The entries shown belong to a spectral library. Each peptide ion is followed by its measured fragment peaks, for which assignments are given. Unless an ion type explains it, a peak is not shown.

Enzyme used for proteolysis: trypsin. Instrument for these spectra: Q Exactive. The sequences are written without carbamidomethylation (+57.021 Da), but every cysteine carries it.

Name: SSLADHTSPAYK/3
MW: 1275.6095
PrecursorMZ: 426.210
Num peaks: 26
110.0718 457 Imm-H
129.1025 826 y1-H2O
130.0865 526 y1-NH3
136.0759 999 Imm-Y
147.0766 909 a2
147.1129 930 y1
157.0605 34 b2-H2O
157.1338 155 int(LA-CO)
169.0975 40 int(PA)
173.1287 498 int(SL-CO)
175.0715 484 b2
185.1288 127 int(LA)
201.1234 120 int(SL)
253.0930 147 int(DH)
270.1453 48 b3-H2O
292.1660 51 y2-H2O
300.1555 39 int(LAD)
310.1760 285 y2
324.1305 116 int(ADH)
332.1603 36 int(PAY)
478.2663 303 y4
565.2988 177 y5
666.3466 232 y6
803.4049 36 y7
918.4317 60 y8
989.4681 61 y9
Posterior probability: 99%

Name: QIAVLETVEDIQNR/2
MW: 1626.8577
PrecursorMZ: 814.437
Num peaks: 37
143.1181 109 int(AV-CO)
158.0926 37 y1-NH3
171.1129 52 int(AV)
173.1286 86 int(TV-CO)
175.1192 277 y1
185.1285 49 int(IA)
201.1236 114 int(TV)
213.1599 56 int(VL)
214.1552 999 a2
215.1396 37 int(LE-CO)
224.1395 180 b2-H2O
225.1236 136 b2-NH3
229.1183 110 int(VE)
242.1500 604 b2
243.1339 127 int(LE)
284.1971 131 int(IAV)
289.1620 118 y2
295.1763 428 b3-H2O
296.1606 338 b3-NH3
313.1868 643 b3
384.2604 46 a4
394.2454 256 b4-H2O
395.2290 377 b4-NH3
412.2553 156 b4
417.2201 169 y3
530.3050 432 y4
645.3318 260 y5
774.3743 468 y6
805.4293 48 p-H2O++
873.4429 254 y7
974.4904 623 y8
1085.5204 92 y9-H2O
1103.5336 745 y9
1216.6169 941 y10
1315.6859 353 y11
1369.7013 38 y12-NH3
1386.7229 521 y12
Posterior probability: 99%

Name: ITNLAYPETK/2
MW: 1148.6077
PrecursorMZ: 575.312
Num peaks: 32
84.0452 76 Imm-E-H2O
84.0816 119 Imm-K-NH3
86.0972 999 Imm-L/I
87.0560 132 Imm-N
102.0556 55 Imm-E
129.1026 175 y1-H2O
130.0866 56 y1-NH3
136.0760 126 Imm-Y
147.1131 96 y1
185.1285 32 int(LA)
187.1445 265 a2
197.1289 82 b2-H2O
198.0876 16 int(TN-H2O)
199.1080 19 int(PE-CO)
200.1395 84 int(NL-CO)
215.1396 130 b2
216.0983 117 int(TN)
227.1029 79 int(PE)
228.1349 73 int(NL)
230.1499 16 y2-H2O
248.1606 158 y2
299.1716 22 int(NLA)
311.1714 77 b3-H2O
328.1508 48 int(PET)
329.1819 92 b3
400.2191 36 int(TNLA)
456.2461 39 y4-H2O
474.2563 441 y4
637.3199 110 y5
708.3570 177 y6
821.4401 47 y7
935.4855 73 y8
Posterior probability: 99%

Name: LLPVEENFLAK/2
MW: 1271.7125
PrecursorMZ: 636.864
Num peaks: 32
102.0555 21 Imm-E
120.0811 166 Imm-F
129.1026 156 y1-H2O
130.0866 90 y1-NH3
147.1130 183 y1
169.1337 951 int(PV-CO)
185.1288 13 int(LA)
197.1287 411 int(PV)
199.1807 999 a2
200.1395 17 y2-H2O
201.1235 50 y2-NH3
218.1503 144 y2
227.1756 209 b2
229.1187 44 int(VE)
259.0931 13 int(EE)
326.1710 115 int(PVE)
331.2339 68 y3
373.1356 21 int(EEN)
375.2028 21 int(NFL)
391.1612 14 int(ENF)
455.2137 47 int(PVEE)
478.3026 44 y4
520.2036 42 int(EENF)
523.7794 86 y9++
569.2562 41 int(PVEEN)
592.3462 85 y5
716.3254 67 int(PVEENF)
721.3879 91 y6
832.4200 71 y7-H2O
850.4312 579 y7
949.4998 235 y8
1046.5524 241 y9
Posterior probability: 99%

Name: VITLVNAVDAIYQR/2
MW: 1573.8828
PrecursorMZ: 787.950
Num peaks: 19
136.0757 290 Imm-Y
175.1190 107 y1
185.1651 771 a2
187.1443 389 int(IT-CO)
197.1288 59 int(IT-H2O)
213.1601 486 b2
215.1393 490 int(IT)
296.1968 604 b3-H2O
303.1779 93 y2
314.2073 620 b3
409.2817 357 b4-H2O
466.2406 283 y3
650.3624 419 y5
765.3882 249 y6
864.4560 302 y7
935.4948 223 y8
1049.5376 999 y9
1148.6099 508 y10
1362.7383 125 y12
Posterior probability: 99%

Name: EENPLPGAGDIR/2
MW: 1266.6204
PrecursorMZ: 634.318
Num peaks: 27
102.0555 219 a1
175.1193 82 y1
183.1495 200 int(PL-CO)
211.1442 84 int(PL)
212.1029 56 int(NP)
226.0827 14 int(EN-H2O)
231.0976 119 a2
241.0819 202 b2-H2O
244.0930 12 int(EN)
259.0925 148 b2
288.2030 524 y2
325.1871 58 int(NPL)
341.1456 11 int(ENP)
355.1249 335 b3-H2O
373.1358 80 b3
398.1668 52 int(PGAGD)
452.1778 79 b4-H2O
453.1612 33 b4-NH3
470.1883 44 b4
566.2462 13 b5-NH3
588.3112 66 y6
667.3531 11 y7-H2O
668.3368 12 y7-NH3
685.3632 999 y7
798.4458 33 y8
895.5004 305 y9
1009.5406 35 y10
Posterior probability: 99%